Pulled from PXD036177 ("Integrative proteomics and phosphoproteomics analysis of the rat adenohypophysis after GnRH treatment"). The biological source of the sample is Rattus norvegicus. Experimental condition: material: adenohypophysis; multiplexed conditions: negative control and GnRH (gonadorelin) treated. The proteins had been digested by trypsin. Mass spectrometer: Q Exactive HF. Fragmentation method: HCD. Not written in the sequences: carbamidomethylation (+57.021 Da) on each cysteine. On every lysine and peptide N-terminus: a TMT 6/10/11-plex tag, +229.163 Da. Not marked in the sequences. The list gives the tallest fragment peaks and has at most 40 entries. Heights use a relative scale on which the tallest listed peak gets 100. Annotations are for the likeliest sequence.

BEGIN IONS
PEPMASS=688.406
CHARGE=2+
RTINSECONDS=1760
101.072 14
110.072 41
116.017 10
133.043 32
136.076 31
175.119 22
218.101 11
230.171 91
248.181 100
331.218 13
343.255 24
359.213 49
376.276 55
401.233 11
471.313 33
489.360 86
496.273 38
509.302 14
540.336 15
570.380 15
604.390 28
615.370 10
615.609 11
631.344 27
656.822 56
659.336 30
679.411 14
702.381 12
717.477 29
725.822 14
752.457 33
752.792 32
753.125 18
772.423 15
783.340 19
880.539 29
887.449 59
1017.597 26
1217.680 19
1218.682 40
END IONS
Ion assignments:
376.276  y_1 +K
489.360  y_2 +L
604.390  y_3 +D
717.477  y_4 +I
880.539  y_5 +Y
1017.597  y_6 +H
509.302  y_6(2+)
359.213  b_1 +E
496.273  b_2 +H
659.336  b_3 +Y
772.423  b_4 +I
887.449  b_5 +D
331.218  a_1
631.344  a_3
110.072  Imm-H
136.076  Imm-Y
230.171  whole tag
Call: EHYIDLK
Confidence: very strong
Competing matches: nothing close
Modifications: only the fixed ones; Formula: C58[13C]8H104N12[15N]2O17; Theoretical neutral mass: 1374.7913 Da; Explained intensity: 54%; Bonds covered: 6 of 6; Source protein: Nucleoside diphosphate kinase A (Nme1, Q05982); Location: 50-56; Observed mass: 1374.797 Da